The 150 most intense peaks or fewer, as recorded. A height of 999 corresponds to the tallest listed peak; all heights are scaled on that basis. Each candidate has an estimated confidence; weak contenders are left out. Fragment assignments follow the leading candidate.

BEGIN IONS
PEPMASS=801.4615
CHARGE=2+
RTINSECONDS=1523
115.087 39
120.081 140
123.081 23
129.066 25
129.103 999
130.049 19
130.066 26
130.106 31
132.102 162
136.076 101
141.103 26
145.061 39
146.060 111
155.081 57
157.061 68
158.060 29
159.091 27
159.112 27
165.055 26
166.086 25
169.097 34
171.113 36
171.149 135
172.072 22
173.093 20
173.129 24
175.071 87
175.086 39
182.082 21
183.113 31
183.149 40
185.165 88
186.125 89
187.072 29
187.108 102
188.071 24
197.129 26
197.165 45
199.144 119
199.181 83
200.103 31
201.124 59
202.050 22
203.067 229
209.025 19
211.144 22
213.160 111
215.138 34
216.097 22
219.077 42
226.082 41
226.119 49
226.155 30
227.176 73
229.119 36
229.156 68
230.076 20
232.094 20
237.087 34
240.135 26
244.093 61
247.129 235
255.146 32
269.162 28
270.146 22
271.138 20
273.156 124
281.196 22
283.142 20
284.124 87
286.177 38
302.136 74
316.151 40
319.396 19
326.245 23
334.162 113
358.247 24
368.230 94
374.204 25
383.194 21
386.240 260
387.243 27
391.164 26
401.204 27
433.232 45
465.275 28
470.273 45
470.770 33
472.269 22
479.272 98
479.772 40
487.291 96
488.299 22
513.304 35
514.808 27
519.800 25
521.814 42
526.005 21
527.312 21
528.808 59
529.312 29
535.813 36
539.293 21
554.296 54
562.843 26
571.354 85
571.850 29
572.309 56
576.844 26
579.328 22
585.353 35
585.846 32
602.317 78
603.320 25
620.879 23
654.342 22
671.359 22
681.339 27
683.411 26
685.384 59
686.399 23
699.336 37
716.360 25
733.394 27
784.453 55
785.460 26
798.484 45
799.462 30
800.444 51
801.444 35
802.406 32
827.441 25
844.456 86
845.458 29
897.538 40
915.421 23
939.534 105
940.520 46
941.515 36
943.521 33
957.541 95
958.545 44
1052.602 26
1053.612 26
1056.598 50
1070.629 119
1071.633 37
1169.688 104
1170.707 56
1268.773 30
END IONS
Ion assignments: 132.102: y1, 247.129: y2, 334.162: y3, 433.232: y4, 145.061: b2, 273.156: b3, 386.240: b4, 487.291: b5, 602.317: b6, 716.360: b7, 844.456: b8, 957.541: b9, 479.272: b9^2+, 1070.629: b10, 535.813: b10^2+, 1169.688: b11, 585.353: b11^2+, 1268.773: b12, 229.119: y2-H2O, 316.151: y3-H2O, 255.146: b3-H2O, 368.230: b4-H2O, 699.336: b7-NH3, 827.441: b8-NH3, 939.534: b9-H2O, 940.520: b9-NH3, 470.273: b9-H2O^2+, 1052.602: b10-H2O, 1053.612: b10-NH3, 527.312: b10-NH3^2+, 576.844: b11-NH3^2+, 358.247: a4, 284.124: VSD-H2O internal, 286.177: VVS internal, 302.136: VSD internal, 326.245: LIV internal, 401.204: VVSD internal, 387.243: b4 13C, 470.770: b9-H2O^2+ 13C, 479.772: b9^2+ 13C, 488.299: b5 13C, 603.320: b6 13C, 845.458: b8 13C, 941.515: b9-NH3 13C, 958.545: b9 13C, 1071.633: b10 13C
ID: SGKLTDNKLIVVSDL
P(correct): 0.99
Modifications: none
Calculated mass: 1600.9036 Da
Mass error: +3.0 ppm
Bonds covered: 13 of 14
Measured neutral mass: 1600.908 Da

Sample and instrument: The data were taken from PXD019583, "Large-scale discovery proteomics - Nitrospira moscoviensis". The origin of the sample is Nitrospira moscoviensis. Peptides were produced with chymotrypsin as the protease. Spectra from Q Exactive.